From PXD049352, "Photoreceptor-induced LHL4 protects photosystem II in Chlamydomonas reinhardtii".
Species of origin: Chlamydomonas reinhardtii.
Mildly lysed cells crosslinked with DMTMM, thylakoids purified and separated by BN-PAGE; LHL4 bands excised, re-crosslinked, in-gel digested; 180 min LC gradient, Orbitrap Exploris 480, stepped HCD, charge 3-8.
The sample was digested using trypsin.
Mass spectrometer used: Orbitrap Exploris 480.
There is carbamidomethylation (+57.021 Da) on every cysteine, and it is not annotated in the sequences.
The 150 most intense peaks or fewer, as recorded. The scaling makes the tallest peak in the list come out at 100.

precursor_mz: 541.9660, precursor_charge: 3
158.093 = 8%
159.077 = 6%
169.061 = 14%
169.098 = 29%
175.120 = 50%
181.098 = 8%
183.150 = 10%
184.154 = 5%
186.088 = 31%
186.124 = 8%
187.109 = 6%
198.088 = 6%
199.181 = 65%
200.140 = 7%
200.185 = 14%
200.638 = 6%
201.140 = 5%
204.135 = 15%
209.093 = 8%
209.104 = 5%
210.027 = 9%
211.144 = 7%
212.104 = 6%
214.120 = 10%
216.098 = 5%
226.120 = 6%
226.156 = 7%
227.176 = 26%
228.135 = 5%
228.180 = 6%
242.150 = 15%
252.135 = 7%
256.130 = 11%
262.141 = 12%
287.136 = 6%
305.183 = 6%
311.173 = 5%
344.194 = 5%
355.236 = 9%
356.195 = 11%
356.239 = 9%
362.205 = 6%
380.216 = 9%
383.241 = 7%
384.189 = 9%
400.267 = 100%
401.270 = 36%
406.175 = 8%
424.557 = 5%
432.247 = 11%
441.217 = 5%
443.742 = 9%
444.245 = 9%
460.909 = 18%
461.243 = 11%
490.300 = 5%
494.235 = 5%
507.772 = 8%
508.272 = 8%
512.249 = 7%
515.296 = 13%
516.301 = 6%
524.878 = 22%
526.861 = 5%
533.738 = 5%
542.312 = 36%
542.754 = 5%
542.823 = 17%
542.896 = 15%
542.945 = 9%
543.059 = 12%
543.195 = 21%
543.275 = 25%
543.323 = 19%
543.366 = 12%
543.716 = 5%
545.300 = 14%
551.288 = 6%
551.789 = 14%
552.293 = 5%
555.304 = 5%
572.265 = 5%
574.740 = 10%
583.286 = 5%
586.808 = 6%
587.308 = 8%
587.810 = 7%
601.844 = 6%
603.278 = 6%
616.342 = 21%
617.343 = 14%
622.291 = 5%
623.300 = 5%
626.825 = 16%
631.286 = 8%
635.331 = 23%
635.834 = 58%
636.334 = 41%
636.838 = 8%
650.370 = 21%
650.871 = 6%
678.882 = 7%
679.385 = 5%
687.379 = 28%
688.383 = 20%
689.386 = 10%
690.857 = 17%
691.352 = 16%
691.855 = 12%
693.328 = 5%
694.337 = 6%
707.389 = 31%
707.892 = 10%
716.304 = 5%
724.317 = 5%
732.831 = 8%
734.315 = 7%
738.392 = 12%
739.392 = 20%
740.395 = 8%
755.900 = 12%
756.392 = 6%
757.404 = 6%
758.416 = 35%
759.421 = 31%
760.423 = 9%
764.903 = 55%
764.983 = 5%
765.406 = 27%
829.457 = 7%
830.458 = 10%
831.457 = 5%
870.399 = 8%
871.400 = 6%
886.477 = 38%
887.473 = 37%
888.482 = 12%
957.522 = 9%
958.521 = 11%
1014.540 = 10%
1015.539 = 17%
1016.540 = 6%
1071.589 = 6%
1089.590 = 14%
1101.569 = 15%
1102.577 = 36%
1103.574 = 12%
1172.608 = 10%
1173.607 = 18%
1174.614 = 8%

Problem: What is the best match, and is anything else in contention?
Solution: LLQPASGAGAAATDPKR
Confidence in the match: high

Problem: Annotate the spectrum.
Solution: 175.120: y(1) | 400.267: y(3) | 200.638: y(3) 2+ | 515.296: y(4) | 616.342: y(5) | 687.379: y(6) | 344.194: y(6) 2+ | 758.416: y(7) | 829.457: y(8) | 886.477: y(9) | 443.742: y(9) 2+ | 957.522: y(10) | 1014.540: y(11) | 507.772: y(11) 2+ | 1101.569: y(12) | 551.288: y(12) 2+ | 1172.608: y(13) | 586.808: y(13) 2+ | 635.331: y(14) 2+ | 755.900: y(16) 2+ | 227.176: b(2) | 355.236: b(3) | 158.093: y(1)-NH3 | 383.241: y(3)-NH3 | 626.825: y(14)-NH3 2+ | 199.181: a(2) | 186.088: internal-GAG | 198.088: internal-ASG-H2O | 214.120: internal-AAA | 216.098: internal-ASG | 256.130: internal-PAS | 287.136: internal-ASGA | 384.189: internal-QPAS | 200.185: a(2) isotope | 228.180: b(2) isotope | 401.270: y(3) isotope | 444.245: y(9) 2+ isotope | 508.272: y(11) 2+ isotope | 516.301: y(4) isotope | 587.308: y(13) 2+ isotope | 587.810: y(13) 2+ 2nd isotope | 617.343: y(5) isotope | 688.383: y(6) isotope | 689.386: y(6) 2nd isotope | 759.421: y(7) isotope | 760.423: y(7) 2nd isotope | 887.473: y(9) isotope | 888.482: y(9) 2nd isotope

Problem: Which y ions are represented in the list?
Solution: y1, y3, y4, y5, y6, y7, y8, y9, y10, y11, y12, y13, y14 and y16.

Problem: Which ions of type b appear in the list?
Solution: b2 and b3.

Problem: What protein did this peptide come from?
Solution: Methyltransferase type 11 domain-containing protein (CHLRE_06g286300v5, A0A2K3DQ47), residues 143 to 159.

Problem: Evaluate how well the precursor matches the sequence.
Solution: m/z calculated: 541.9653. Resulting error: +1.3 ppm.